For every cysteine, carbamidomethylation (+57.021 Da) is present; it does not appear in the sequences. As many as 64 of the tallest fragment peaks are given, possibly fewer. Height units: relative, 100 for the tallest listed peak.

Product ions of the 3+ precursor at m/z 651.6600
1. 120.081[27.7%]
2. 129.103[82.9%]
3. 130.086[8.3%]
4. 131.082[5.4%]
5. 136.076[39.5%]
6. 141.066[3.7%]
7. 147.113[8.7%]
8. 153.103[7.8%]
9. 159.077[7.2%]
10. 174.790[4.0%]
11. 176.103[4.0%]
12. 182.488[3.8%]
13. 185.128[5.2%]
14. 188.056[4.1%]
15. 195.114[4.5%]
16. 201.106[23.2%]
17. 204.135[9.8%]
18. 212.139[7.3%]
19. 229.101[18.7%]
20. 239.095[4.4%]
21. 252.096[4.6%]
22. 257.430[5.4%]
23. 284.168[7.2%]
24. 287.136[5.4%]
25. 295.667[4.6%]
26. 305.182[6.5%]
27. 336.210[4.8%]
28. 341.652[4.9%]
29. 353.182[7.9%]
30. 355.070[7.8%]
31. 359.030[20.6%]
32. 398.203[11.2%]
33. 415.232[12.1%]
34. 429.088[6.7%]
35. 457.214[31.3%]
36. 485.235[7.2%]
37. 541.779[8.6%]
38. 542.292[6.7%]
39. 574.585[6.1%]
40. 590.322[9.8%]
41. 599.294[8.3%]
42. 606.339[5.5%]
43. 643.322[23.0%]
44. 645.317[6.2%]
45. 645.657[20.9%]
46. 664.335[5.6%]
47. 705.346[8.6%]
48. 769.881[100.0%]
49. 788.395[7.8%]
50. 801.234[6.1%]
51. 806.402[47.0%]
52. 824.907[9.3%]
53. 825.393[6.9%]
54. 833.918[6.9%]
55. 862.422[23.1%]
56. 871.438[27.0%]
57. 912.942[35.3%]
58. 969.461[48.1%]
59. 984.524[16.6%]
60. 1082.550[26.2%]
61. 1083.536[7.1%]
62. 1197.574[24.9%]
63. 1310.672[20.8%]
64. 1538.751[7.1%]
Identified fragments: 147.113 y1 +K, 204.135 y2 +G, 305.182 y3 +T, 590.322 y5 +RE, 295.667 y5 2+, 705.346 y6 +D, 353.182 y6 2+, 806.402 y7 +T, 969.461 y8 +Y, 485.235 y8 2+, 1082.550 y9 +L, 541.779 y9 2+, 1197.574 y10 +N[+0.9840], 599.294 y10 2+, 1310.672 y11 +I, 1538.751 y13 +PM, 769.881 y13 2+, 833.918 y14 2+ +Q, 862.422 y15 2+ +G, 912.942 y16 2+ +T, 415.232 b4, 643.322 b6 +PM, 871.438 b8 +IN[+0.9840], 984.524 b9 +L, 824.907 b14 2+, 129.103 y1-H2O, 130.086 y1-NH3, 788.395 y7-H2O, 825.393 y14-NH3 2+, 212.139 b2-H2O, 398.203 b4-NH3, 645.657 p-H2O 3+, 131.082 internal-TG-CO, 141.066 internal-TG-H2O, 159.077 internal-TG, 201.106 internal-PM-CO, 229.101 internal-PM, 287.136 internal-TGQ, 457.214 internal-PMIN[+0.9840], 136.076 Imm-Y
Likeliest peptide: KTGQPMIN[+0.9840]LYTDRETGK
Assignment confidence: almost certain
Precursor mass error: -4.7 ppm | Cleavages seen: 14 of 16 | From protein: RNA-binding protein FUS (FUS, P35637) | Protein positions: 316-332 | Taxon: Homo sapiens

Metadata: Material from Homo sapiens was analysed. The sample was digested using trypsin. The technique used to fragment the peptides was HCD.